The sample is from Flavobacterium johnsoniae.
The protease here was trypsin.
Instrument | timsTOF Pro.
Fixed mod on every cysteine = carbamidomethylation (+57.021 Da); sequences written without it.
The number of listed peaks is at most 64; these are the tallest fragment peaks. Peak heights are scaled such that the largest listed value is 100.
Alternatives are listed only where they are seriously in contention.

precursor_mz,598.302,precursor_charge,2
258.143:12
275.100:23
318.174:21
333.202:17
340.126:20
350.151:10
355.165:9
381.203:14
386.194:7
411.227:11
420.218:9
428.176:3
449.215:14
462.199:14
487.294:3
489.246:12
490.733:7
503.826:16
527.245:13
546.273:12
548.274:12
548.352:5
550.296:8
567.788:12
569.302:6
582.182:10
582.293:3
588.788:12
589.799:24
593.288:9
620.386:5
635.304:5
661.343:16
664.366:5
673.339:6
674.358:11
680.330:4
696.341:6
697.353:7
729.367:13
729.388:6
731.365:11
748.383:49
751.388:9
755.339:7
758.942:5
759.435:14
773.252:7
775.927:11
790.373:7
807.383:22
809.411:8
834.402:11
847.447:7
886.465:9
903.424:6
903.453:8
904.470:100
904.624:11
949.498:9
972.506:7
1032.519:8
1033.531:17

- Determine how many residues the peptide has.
  Length: 11 residues.

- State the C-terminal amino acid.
  Lysine (K).

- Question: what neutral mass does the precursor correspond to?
  1194.589 Da, i.e. (m/z − 1.00728) × 2.

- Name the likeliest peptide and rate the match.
  1. YQGVSLTENGK, 99%

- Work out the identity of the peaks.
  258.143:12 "unknown"
275.100:23 "b2-NH3"
318.174:21 "y3"
333.202:17 "unknown"
340.126:20 "unknown"
350.151:10 "unknown"
355.165:9 "unknown"
381.203:14 "unknown"
386.194:7 "unknown"
411.227:11 "unknown"
420.218:9 "unknown"
428.176:3 "unknown"
449.215:14 "unknown"
462.199:14 "unknown"
487.294:3 "unknown"
489.246:12 "unknown"
490.733:7 "unknown"
503.826:16 "unknown"
527.245:13 "unknown"
546.273:12 "unknown"
548.274:12 "y5"
548.352:5 "unknown"
550.296:8 "unknown"
567.788:12 "unknown"
569.302:6 "unknown"
582.182:10 "unknown"
582.293:3 "unknown"
588.788:12 "unknown"
589.799:24 "precursor-NH3^2"
593.288:9 "unknown"
620.386:5 "unknown"
635.304:5 "unknown"
661.343:16 "y6"
664.366:5 "unknown"
673.339:6 "unknown"
674.358:11 "unknown"
680.330:4 "unknown"
696.341:6 "unknown"
697.353:7 "unknown"
729.367:13 "unknown"
729.388:6 "unknown"
731.365:11 "b7-H2O"
748.383:49 "y7"
751.388:9 "unknown"
755.339:7 "unknown"
758.942:5 "unknown"
759.435:14 "unknown"
773.252:7 "unknown"
775.927:11 "unknown"
790.373:7 "unknown"
807.383:22 "unknown"
809.411:8 "unknown"
834.402:11 "unknown"
847.447:7 "y8"
886.465:9 "y9-H2O"
903.424:6 "unknown"
903.453:8 "unknown"
904.470:100 "y9"
904.624:11 "unknown"
949.498:9 "unknown"
972.506:7 "unknown"
1032.519:8 "y10"
1033.531:17 "unknown"

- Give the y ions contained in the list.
  y3, y5, y6, y7, y8, y9 and y10.